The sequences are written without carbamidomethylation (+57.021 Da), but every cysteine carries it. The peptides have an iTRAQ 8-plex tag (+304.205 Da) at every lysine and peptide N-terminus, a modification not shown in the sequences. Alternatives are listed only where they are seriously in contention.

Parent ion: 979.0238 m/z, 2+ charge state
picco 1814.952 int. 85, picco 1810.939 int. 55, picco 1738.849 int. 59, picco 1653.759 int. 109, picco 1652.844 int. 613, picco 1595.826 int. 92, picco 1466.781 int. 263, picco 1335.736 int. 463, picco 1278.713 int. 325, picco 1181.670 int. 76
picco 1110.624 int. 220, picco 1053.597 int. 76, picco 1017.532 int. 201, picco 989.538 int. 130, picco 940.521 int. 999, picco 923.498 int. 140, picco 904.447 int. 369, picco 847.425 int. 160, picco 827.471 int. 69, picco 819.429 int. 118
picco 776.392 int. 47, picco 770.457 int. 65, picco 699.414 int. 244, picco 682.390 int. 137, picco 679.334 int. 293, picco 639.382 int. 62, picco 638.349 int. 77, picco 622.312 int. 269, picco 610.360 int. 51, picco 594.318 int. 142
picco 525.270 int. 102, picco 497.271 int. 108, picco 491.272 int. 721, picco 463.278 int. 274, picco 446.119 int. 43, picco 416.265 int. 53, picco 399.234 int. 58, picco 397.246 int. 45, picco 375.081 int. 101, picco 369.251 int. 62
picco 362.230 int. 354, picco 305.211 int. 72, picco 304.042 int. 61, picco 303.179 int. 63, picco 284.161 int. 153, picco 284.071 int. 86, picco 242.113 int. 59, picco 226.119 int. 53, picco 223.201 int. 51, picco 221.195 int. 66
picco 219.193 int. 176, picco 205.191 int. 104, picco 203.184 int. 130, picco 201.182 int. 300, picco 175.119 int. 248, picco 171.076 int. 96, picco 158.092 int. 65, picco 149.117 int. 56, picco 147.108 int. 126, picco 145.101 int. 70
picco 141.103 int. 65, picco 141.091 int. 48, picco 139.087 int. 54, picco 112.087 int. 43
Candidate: GEMGPAGIP[+15.9949]GAP[+15.9949]GLLGAR
Assignment confidence: 0.75
Runners-up: none close
Neutral mass: 1956.033 Da
Ion assignments:
175.119: y1
303.179: y3
416.265: y4
699.414: y7
770.457: y8
827.471: y9
940.521: y10
1053.597: y11
1110.624: y12
1181.670: y13
1278.713: y14
1335.736: y15
1466.781: y16
1595.826: y17
362.230: b1
491.272: b2
622.312: b3
679.334: b4
776.392: b5
847.425: b6
904.447: b7
1017.532: b8
158.092: y1-NH3
399.234: y4-NH3
682.390: y7-NH3
923.498: y10-NH3
463.278: a2
594.318: a3
819.429: a6
989.538: a8
171.076: int(P[+15.9949]G)
226.119: int(GPA)
242.113: int(P[+15.9949]GA)
284.161: int(GIP[+15.9949])
397.246: int(P[+15.9949]GLL)
525.270: int(P[+15.9949]GAP[+15.9949]GL)
112.087: imm(R-NH3)
305.211: cleaved tag

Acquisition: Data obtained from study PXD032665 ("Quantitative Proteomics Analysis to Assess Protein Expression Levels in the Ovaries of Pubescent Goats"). Sampled organism(s): Capra hircus. Conditions of this sample: strain: Anhui white goat; material: ovary; itraq mix: prepubertal and pubertal ovaries. Proteins were proteolysed with trypsin. The instrument in this experiment was Q Exactive HF.